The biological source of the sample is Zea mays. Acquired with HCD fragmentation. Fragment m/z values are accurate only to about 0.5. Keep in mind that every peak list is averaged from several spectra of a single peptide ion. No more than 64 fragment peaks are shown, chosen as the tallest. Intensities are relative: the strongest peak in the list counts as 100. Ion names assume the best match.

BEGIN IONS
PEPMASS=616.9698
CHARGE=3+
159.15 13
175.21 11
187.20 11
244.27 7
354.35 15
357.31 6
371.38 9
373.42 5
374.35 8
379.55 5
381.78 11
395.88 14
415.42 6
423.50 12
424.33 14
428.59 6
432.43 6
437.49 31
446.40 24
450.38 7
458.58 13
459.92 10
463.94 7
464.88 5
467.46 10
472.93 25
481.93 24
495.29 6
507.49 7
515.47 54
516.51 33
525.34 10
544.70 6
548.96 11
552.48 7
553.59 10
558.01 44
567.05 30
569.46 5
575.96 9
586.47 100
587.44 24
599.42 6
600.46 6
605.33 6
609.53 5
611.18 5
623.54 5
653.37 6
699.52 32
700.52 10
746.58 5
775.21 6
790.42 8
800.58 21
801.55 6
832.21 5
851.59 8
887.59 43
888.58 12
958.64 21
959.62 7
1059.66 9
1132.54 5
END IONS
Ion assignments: y1+ +R at 175.21; y3+ +PV at 371.38; y5+ +GS at 515.47; y6+ +A at 586.47; y7+ +I at 699.52; y8+ +T at 800.58; y9+ +S at 887.59; y10+ +A at 958.64; y11+ +T at 1059.66; y15++ at 746.58; y16++ +G at 775.21; y17++ +N at 832.21; b2+ +DA at 187.20; b5+ +NGH at 495.29; b7+ +GT at 653.37; b8+ +H at 790.42; b8++ at 395.88; b9++ +T at 446.40; b10++ +A at 481.93; b11++ +S at 525.34; b12++ +T at 575.96; y3-NH3+ at 354.35; y6-NH3+ at 569.46; b9-H2O++ at 437.49; b10-H2O++ at 472.93; b12-H2O+ at 1132.54; b12-H2O++ at 567.05; b13-H2O++ at 623.54; a2+ at 159.15; y6+ M+1 at 587.44; y7+ M+1 at 700.52; y8+ M+1 at 801.55; y9+ M+1 at 888.58; y10+ M+1 at 959.62
Candidate peptides:
- DANGHGTHTASTIAGSPVR (prob. 99%)
Modifications: none
Chemical formula: C75H121N27O28
Bonds covered: 14 of 18
Order taken from the database: D1-A2, G6-T7, G15-S16, P17-V18